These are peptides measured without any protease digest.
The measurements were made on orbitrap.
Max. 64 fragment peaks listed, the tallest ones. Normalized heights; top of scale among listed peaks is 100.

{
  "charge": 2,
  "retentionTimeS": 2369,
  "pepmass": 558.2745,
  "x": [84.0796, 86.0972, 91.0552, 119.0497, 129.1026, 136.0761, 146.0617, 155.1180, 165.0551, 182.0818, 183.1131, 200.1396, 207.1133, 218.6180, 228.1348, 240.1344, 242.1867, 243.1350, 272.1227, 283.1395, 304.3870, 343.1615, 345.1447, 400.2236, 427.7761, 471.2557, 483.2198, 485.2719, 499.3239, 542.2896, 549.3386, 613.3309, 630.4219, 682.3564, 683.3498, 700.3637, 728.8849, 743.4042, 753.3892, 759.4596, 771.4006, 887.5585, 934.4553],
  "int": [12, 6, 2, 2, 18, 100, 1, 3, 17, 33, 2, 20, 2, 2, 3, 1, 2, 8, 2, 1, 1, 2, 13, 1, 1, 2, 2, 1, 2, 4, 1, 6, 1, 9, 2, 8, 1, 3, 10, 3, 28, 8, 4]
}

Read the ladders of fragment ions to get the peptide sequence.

Precursor m/z 558.2745, charge 2+, neutral mass 1114.534 Da.

b series read N-terminus first; origin at a proton (1.007):
b2 200.1396: +199.1323 = a mass that would fit A + K
b4 400.2236: +200.0840 = a mass that would fit A + E
b5 471.2557: +71.0321 = A
b6 542.2896: +71.0339 = A
b7 613.3309: +71.0413 = A
b8 700.3637: +87.0328 = S
b9 771.4006: +71.0369 = A
b10 934.4553: +163.0547 = Y
Remainder from the last b ion to MH+ minus water: 163.08 = Y

Together the steps give (199.1323 Da)(200.0840 Da)AAASAYY, with each open stretch written as its mass.

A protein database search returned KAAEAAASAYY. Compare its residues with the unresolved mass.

Gap 199.1323 -> KA (199.132)
Gap 200.0840 -> AE (200.080)
Its calculated mass is 1114.529 Da, and the precursor gives 1114.534.

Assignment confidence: near certain
Ion assignments:
ion	m/z
immonium K-17	84.0796
immonium Y	136.0761
y1	182.0818
b2-17	183.1131
b2	200.1396
internal AAE	272.1227
internal AAEA	343.1615
y2	345.1447
b4	400.2236
b5	471.2557
b6	542.2896
b7	613.3309
b8-18	682.3564
b8	700.3637
a9	743.4042
b9-18	753.3892
b9	771.4006
b10	934.4553